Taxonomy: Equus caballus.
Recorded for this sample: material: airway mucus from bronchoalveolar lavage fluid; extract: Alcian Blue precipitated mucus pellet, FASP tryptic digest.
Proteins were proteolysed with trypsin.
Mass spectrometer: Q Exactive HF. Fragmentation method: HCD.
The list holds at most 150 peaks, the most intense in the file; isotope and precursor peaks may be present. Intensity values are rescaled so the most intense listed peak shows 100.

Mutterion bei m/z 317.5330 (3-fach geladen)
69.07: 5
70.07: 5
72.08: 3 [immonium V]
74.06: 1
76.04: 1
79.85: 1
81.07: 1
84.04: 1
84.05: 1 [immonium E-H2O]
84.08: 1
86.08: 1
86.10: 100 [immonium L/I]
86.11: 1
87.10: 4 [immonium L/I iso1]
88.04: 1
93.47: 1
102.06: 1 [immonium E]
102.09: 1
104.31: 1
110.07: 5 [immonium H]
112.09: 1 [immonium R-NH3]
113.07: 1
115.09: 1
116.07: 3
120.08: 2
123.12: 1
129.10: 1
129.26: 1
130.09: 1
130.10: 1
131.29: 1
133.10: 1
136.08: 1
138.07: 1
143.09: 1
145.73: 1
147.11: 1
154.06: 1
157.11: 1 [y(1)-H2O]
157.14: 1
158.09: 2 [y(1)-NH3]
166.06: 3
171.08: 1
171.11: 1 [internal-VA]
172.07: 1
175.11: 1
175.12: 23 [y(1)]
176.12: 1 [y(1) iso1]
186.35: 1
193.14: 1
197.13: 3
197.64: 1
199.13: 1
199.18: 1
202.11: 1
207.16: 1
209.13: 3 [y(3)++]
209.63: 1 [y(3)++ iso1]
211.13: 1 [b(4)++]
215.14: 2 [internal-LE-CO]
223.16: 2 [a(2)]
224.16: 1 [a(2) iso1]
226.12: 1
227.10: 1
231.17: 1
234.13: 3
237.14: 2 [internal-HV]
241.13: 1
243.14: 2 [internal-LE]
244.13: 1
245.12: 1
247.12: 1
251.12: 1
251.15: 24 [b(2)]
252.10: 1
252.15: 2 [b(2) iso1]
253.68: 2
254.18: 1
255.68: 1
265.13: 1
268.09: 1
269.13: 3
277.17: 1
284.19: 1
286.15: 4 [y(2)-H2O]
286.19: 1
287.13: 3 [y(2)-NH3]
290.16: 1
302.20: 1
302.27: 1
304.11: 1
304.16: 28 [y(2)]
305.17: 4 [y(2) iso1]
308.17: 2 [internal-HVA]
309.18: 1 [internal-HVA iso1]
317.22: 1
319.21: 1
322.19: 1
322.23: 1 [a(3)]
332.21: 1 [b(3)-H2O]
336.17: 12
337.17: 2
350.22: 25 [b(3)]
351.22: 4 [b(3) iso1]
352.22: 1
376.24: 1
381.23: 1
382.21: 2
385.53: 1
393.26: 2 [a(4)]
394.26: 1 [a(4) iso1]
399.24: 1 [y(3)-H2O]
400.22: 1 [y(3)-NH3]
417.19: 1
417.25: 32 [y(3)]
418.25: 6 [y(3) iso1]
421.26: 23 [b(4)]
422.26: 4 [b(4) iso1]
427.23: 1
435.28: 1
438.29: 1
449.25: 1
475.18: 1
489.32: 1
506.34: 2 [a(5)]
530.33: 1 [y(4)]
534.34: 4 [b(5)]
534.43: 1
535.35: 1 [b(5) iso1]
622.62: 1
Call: LHVAILER
Probability correct: 0.99
Modifications: none; Calculated monoisotopic mass: 949.5709 Da; Share of listed intensity explained: 79%; Protein match: Plectin (PLEC, A0A9L0RSR0); Species: Equus caballus; Observed mass: 949.577 Da